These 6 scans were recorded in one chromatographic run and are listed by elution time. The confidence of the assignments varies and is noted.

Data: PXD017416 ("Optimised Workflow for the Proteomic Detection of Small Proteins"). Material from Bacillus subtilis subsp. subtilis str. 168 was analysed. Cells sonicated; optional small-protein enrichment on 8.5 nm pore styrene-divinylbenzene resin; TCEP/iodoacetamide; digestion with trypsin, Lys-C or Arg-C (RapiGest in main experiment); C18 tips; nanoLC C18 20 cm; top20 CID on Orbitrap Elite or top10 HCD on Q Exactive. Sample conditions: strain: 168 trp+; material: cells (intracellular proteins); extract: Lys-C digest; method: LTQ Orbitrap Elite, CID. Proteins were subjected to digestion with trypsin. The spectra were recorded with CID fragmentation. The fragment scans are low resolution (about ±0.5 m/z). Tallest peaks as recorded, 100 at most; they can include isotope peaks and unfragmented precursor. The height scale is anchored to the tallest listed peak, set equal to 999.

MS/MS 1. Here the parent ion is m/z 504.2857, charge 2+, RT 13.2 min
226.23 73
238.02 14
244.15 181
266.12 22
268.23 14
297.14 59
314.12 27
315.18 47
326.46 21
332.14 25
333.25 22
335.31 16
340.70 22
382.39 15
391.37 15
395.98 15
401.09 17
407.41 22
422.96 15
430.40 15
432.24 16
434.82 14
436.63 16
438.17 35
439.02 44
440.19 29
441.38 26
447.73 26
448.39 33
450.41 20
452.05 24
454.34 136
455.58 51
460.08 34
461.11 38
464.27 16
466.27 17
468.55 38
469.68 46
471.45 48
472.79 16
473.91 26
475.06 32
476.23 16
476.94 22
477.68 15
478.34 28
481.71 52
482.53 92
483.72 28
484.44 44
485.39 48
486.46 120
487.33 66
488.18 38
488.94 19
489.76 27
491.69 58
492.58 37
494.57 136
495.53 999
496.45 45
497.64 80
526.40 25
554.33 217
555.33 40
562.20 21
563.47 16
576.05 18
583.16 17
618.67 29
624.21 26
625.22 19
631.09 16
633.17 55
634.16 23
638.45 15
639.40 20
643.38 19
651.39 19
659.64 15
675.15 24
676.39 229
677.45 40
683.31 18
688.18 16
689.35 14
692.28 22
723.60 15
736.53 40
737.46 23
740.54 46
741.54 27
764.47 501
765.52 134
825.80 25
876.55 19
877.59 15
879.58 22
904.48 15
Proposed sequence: (+26.02)-RNQEPLPK [70%]
What each peak is:
mz,ion
495.53,precursor-H2O 2+
764.47,b6
554.33,b4
244.15,y2
454.34,y4
765.52,b6 isotope
226.23,y2-H2O
297.14,b2
555.33,b4 isotope

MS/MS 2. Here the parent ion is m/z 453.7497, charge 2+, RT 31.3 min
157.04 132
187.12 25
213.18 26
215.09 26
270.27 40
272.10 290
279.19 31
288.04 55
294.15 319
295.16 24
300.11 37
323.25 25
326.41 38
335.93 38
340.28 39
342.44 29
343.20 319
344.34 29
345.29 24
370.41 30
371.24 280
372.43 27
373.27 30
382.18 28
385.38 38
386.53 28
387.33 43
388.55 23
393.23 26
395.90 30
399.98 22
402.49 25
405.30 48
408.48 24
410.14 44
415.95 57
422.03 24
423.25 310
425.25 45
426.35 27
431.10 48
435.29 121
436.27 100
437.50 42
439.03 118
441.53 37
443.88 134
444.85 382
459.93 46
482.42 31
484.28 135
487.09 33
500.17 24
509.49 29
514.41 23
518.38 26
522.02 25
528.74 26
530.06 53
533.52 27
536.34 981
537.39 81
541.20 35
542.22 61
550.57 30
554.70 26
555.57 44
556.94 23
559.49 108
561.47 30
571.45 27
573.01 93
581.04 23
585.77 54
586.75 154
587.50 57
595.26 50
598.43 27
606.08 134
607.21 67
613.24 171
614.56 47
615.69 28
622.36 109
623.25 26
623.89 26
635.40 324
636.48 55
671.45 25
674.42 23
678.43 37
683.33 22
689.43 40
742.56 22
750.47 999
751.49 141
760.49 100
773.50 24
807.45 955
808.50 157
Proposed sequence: VGN(+0.98)VIEFK [99%]
Mods: deamidation on N3
Monoisotopic mass: 905.4858 Da
Explained intensity: 60%
Backbone bonds with an ion: 7 of 7
Organism: Bacillus subtilis
What each peak is:
mz,ion
750.47,y6
536.34,y4
807.45,y7
444.85,precursor-H2O 2+
635.40,y5
294.15,y2
423.25,y3
272.10,b3
371.24,b4
613.24,b6
808.50,y7 isotope
751.49,y6 isotope
484.28,b5
157.04,b2
760.49,b7
537.39,y4 isotope
636.48,y5 isotope
372.43,b4 isotope

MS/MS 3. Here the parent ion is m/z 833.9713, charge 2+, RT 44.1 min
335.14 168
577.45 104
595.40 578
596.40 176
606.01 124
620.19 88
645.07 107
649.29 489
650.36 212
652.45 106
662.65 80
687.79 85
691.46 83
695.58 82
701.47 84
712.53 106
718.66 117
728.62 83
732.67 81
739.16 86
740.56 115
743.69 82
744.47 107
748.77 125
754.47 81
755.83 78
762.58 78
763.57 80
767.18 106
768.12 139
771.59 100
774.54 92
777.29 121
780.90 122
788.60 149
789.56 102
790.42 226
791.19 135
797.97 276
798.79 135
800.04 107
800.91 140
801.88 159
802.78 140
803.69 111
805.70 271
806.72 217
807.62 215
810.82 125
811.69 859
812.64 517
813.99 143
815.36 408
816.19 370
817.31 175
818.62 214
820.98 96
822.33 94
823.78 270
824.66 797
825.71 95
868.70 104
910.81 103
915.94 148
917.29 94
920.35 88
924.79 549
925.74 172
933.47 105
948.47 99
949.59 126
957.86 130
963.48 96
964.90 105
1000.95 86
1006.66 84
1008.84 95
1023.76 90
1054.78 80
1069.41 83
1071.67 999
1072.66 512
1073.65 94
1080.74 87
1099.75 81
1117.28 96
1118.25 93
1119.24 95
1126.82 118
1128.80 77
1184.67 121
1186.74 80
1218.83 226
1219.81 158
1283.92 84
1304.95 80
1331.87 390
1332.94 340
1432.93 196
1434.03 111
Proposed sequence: IGIVVGRFNDFITSK with an M+1 precursor [99%]
Mods: none
Monoisotopic mass: 1664.9250 Da
Explained intensity: 24%
Backbone bonds with an ion: 8 of 14
Organism: Bacillus subtilis
What each peak is:
mz,ion
1071.67,b10
595.40,y5
1072.66,b10 isotope
1331.87,b12
1332.94,b12 isotope
1218.83,b11
1432.93,b13
596.40,y5 isotope
1219.81,b11 isotope
748.77,y13 2+
1184.67,y10
1434.03,b13 isotope
577.45,y5-H2O
1283.92,y11
695.58,b7

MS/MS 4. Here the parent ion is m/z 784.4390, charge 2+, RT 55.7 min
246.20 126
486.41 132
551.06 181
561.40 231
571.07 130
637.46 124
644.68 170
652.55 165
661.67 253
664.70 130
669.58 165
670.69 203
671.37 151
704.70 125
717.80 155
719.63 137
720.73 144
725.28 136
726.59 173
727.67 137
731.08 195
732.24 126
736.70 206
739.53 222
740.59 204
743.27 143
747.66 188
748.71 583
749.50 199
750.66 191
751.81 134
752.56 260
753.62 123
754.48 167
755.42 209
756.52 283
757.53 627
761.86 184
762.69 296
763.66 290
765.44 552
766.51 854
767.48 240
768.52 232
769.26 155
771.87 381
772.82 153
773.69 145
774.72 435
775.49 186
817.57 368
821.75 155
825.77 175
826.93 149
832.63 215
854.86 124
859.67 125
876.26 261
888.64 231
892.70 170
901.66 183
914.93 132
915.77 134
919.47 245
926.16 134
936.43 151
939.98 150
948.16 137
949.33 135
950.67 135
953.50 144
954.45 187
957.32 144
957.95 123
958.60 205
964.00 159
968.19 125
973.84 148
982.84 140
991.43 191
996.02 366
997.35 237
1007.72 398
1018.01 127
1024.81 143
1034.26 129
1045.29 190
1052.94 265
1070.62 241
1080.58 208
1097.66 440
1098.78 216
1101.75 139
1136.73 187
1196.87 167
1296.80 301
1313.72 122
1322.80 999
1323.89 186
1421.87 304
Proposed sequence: none found

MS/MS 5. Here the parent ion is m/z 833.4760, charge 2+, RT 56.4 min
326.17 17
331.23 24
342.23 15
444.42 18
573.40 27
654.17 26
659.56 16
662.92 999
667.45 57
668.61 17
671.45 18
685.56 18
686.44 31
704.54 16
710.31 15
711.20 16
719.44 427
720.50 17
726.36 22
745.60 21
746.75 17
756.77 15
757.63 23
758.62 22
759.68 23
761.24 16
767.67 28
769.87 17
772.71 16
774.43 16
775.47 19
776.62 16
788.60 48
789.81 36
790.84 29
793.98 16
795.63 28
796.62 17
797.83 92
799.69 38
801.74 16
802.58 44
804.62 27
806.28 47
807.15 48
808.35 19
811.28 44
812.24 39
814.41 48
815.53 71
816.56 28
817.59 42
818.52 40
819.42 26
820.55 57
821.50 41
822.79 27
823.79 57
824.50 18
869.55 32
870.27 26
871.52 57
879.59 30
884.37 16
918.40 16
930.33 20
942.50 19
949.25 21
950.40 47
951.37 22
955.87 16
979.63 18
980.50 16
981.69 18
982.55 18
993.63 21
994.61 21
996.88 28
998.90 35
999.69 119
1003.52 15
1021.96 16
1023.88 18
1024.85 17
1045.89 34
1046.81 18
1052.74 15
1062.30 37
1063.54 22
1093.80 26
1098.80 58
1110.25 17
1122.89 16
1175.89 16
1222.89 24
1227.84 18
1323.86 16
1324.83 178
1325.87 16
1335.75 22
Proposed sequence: VELPEVQNAIQ(+0.98)IALK [98%]
Mods: deamidation on Q11
Monoisotopic mass: 1664.9349 Da
Explained intensity: 49%
Backbone bonds with an ion: 9 of 14
Organism: Bacillus subtilis
What each peak is:
mz,ion
662.92,y12 2+
719.44,y13 2+
1324.83,y12
999.69,y9
1098.80,y10
871.52,y8
667.45,b6
686.44,y6
795.63,b7
573.40,y5
1093.80,b10
331.23,y3
757.63,y7
1335.75,b12
796.62,b7 isotope
668.61,b6 isotope
1325.87,y12 isotope

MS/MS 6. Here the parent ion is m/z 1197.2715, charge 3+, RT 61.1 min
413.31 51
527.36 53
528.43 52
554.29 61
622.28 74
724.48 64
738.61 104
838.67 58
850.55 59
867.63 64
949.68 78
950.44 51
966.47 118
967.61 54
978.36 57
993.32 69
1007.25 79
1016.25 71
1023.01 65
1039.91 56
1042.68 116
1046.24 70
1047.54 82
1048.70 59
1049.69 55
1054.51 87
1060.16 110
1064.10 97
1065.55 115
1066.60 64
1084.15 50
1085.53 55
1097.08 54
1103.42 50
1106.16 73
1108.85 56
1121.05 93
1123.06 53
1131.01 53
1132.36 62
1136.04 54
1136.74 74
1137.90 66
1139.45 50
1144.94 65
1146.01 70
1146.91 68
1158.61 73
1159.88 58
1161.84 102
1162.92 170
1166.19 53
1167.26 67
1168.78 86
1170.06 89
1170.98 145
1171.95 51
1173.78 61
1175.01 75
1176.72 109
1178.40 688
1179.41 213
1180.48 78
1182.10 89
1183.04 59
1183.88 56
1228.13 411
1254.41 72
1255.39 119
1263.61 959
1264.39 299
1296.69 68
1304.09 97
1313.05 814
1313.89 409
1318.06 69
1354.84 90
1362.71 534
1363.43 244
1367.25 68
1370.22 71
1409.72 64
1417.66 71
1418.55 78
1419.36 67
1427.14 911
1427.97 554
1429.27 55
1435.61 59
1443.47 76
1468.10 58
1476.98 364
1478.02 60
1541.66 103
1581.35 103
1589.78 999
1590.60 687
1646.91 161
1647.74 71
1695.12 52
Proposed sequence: ALNNPEVEVVAVNDLTDANMLAHLLQYDSVHGK [90%]
Mods: none
Monoisotopic mass: 3588.7882 Da
Explained intensity: 39%
Backbone bonds with an ion: 9 of 32
Organism: Bacillus subtilis
Specificity: one end was not made by the enzyme
What each peak is:
mz,ion
1589.78,y29 2+
1263.61,y23 2+ or b24-H2O 2+
1427.14,y26 2+
1313.05,y24 2+
1178.40,y21 2+
966.47,b9
1065.55,b10
1060.16,y29 3+
738.61,b7
1304.09,y24-H2O 2+ or y24-NH3 2+
1121.05,y20 2+
1047.54,b10-H2O
622.28,b6-NH3
1136.74,b11
1296.69,y11
1137.90,b11 isotope
1066.60,b10 isotope
1048.70,b10-H2O isotope
967.61,b9 isotope
527.36,y5
413.31,b4